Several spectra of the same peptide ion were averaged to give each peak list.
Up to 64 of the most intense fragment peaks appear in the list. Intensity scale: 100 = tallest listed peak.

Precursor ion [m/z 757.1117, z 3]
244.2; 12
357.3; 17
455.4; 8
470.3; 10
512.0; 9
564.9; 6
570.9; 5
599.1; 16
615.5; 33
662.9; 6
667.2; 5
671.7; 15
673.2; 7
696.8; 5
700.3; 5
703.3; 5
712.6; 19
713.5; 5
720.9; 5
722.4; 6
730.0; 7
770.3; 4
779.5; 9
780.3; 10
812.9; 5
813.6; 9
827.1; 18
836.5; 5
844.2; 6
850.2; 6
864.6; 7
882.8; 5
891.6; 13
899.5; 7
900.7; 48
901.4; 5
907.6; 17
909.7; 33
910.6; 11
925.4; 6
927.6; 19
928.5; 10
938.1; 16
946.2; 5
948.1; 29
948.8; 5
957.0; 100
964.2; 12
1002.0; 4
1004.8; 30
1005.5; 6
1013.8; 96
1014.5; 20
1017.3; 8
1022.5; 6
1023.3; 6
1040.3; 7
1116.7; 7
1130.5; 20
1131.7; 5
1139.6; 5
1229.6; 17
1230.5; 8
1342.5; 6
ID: TFIIEHYLIVLNTLELLPK
Estimated confidence: confident, 99%
Mods: none; Theoretical neutral mass: 2268.3133 Da; Protein: Nucleoporin nup120 (nup120, O43044); Protein positions: 1060-1078
Peak annotations:
244.2; 12 "y2"
357.3; 17 "y3"
455.4; 8 "?"
470.3; 10 "y4"
512.0; 9 "y9-H2O 2+"
564.9; 6 "?"
570.9; 5 "?"
599.1; 16 "y15 3+ or y5"
615.5; 33 "b10 2+"
662.9; 6 "b11-H2O 2+"
667.2; 5 "?"
671.7; 15 "b11 2+"
673.2; 7 "?"
696.8; 5 "?"
700.3; 5 "?"
703.3; 5 "?"
712.6; 19 "y6"
713.5; 5 "y6 iso1"
720.9; 5 "?"
722.4; 6 "?"
730.0; 7 "?"
770.3; 4 "?"
779.5; 9 "b13 2+"
780.3; 10 "?"
812.9; 5 "?"
813.6; 9 "y7"
827.1; 18 "b14-H2O 2+"
836.5; 5 "?"
844.2; 6 "?"
850.2; 6 "?"
864.6; 7 "?"
882.8; 5 "?"
891.6; 13 "b15-H2O 2+"
899.5; 7 "?"
900.7; 48 "b15 2+"
901.4; 5 "?"
907.6; 17 "?"
909.7; 33 "?"
910.6; 11 "?"
925.4; 6 "?"
927.6; 19 "y8"
928.5; 10 "y8 iso1"
938.1; 16 "?"
946.2; 5 "?"
948.1; 29 "b16-H2O 2+"
948.8; 5 "?"
957.0; 100 "b16 2+"
964.2; 12 "?"
1002.0; 4 "?"
1004.8; 30 "b17-H2O 2+"
1005.5; 6 "?"
1013.8; 96 "b17 2+"
1014.5; 20 "?"
1017.3; 8 "?"
1022.5; 6 "?"
1023.3; 6 "?"
1040.3; 7 "?"
1116.7; 7 "?"
1130.5; 20 "b9"
1131.7; 5 "b9 iso1"
1139.6; 5 "y10"
1229.6; 17 "b10"
1230.5; 8 "b10 iso1"
1342.5; 6 "?"

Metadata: Sample: Schizosaccharomyces pombe. How were the ions fragmented? By CID. Fragment masses are of low resolution, good to about 0.5 m/z.